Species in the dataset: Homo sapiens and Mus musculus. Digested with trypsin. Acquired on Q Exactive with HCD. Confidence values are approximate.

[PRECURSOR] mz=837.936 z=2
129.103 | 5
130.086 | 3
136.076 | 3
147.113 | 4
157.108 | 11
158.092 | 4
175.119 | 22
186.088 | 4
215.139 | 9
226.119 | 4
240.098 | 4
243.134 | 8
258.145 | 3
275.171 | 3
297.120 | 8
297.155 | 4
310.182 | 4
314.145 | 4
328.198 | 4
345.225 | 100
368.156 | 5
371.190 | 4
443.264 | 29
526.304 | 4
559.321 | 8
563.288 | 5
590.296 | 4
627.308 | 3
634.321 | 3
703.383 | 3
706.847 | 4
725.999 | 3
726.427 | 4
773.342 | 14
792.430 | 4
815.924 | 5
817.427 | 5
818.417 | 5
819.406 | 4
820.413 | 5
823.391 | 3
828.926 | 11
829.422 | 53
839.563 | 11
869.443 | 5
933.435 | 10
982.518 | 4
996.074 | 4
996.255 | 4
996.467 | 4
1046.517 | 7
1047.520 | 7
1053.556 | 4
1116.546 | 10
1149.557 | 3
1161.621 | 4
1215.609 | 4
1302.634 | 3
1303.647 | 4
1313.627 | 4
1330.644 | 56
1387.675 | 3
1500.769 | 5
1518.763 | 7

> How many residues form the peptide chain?
Peptide length = 14 residues.

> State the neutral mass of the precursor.
1673.857 Da [(m/z − 1.00728) × 2].

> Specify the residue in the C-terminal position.
Arginine (R)

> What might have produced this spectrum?
RQIQSLTC[+57.0215]EVDGLR
Assignment confidence: firm, 99%
Other contenders: none

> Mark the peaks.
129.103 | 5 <unknown>
130.086 | 3 <unknown>
136.076 | 3 <unknown>
147.113 | 4 <unknown>
157.108 | 11 <y1-H2O>
158.092 | 4 <y1-NH3>
175.119 | 22 <y1>
186.088 | 4 <unknown>
215.139 | 9 <int. LT>
226.119 | 4 <unknown>
240.098 | 4 <unknown>
243.134 | 8 <unknown>
258.145 | 3 <unknown>
275.171 | 3 <unknown>
297.120 | 8 <unknown>
297.155 | 4 <unknown>
310.182 | 4 <unknown>
314.145 | 4 <unknown>
328.198 | 4 <y3-NH3>
345.225 | 100 <y3>
368.156 | 5 <unknown>
371.190 | 4 <unknown>
443.264 | 29 <unknown>
526.304 | 4 <b4>
559.321 | 8 <y5>
563.288 | 5 <unknown>
590.296 | 4 <unknown>
627.308 | 3 <unknown>
634.321 | 3 <unknown>
703.383 | 3 <unknown>
706.847 | 4 <unknown>
725.999 | 3 <unknown>
726.427 | 4 <b6>
773.342 | 14 <unknown>
792.430 | 4 <unknown>
815.924 | 5 <unknown>
817.427 | 5 <unknown>
818.417 | 5 <unknown>
819.406 | 4 <unknown>
820.413 | 5 <unknown>
823.391 | 3 <unknown>
828.926 | 11 <precursor-H2O++>
829.422 | 53 <precursor-NH3++>
839.563 | 11 <unknown>
869.443 | 5 <unknown>
933.435 | 10 <unknown>
982.518 | 4 <unknown>
996.074 | 4 <unknown>
996.255 | 4 <unknown>
996.467 | 4 <unknown>
1046.517 | 7 <unknown>
1047.520 | 7 <unknown>
1053.556 | 4 <unknown>
1116.546 | 10 <b9>
1149.557 | 3 <y10>
1161.621 | 4 <unknown>
1215.609 | 4 <b10>
1302.634 | 3 <unknown>
1303.647 | 4 <unknown>
1313.627 | 4 <b11-NH3>
1330.644 | 56 <b11>
1387.675 | 3 <b12>
1500.769 | 5 <unknown>
1518.763 | 7 <y13>
Probably co-isolated: LEQGQAIDDLM[+15.9949]PAQK/2 at m/z 836.92, with 147.113 y1 | 243.134 b2 | 275.171 y2 | 371.190 b3 | 443.264 y4 | 590.296 y5 | 627.308 b6 | 703.383 y6 | 933.435 y8 | 1046.517 y9 | 1302.634 y12